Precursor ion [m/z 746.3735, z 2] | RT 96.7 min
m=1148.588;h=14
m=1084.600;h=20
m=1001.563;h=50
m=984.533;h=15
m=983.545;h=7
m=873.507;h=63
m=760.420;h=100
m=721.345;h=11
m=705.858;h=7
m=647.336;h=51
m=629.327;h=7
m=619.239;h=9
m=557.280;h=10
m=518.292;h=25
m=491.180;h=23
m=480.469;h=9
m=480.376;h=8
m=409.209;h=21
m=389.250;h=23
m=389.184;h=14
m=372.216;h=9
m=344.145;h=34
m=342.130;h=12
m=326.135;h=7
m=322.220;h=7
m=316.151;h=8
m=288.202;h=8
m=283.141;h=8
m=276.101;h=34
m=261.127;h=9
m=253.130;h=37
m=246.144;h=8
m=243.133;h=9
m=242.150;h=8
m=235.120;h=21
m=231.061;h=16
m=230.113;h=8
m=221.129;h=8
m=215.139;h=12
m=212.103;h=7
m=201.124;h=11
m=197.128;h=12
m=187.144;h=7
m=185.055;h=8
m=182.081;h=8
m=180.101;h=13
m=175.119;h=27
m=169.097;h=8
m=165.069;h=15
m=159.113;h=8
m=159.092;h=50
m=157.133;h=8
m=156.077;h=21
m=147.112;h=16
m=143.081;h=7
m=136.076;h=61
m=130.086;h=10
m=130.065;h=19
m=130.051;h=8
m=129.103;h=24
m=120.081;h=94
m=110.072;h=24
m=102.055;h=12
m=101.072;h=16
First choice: DDIM[Oxidation]QLIEETLR
Confidence in the match: near certain, 99%
Modifications: oxidation on M4; Formula: C62H106N16O24S; Precursor mass error: +2.5 ppm; Matched intensity: 44%; Bond coverage: 10 of 11; Organism: Drosophila melanogaster; Precursor neutral mass: 1490.732 Da
Labelled peaks: immonium Q = 101.072, immonium E = 102.055, y(1) = 175.119, b(2) = 231.061, y(2) = 288.202, a(3) = 316.151, b(3)-H2O = 326.135, b(3) = 344.145, IM[Oxidation]Q internal = 389.184, y(3) = 389.250, b(4) = 491.180, y(4) = 518.292, b(5) = 619.239, y(5)-H2O = 629.327, y(5) = 647.336, y(6) = 760.420, y(7) = 873.507, y(8)-H2O = 983.545, y(8)-NH3 = 984.533, y(8) = 1001.563, y(9)-CH4SO = 1084.600, y(9) = 1148.588

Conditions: Organism: Drosophila melanogaster. The proteins underwent trypsin digestion. The measurements used Q Exactive as the mass spectrometer and HCD for fragmentation.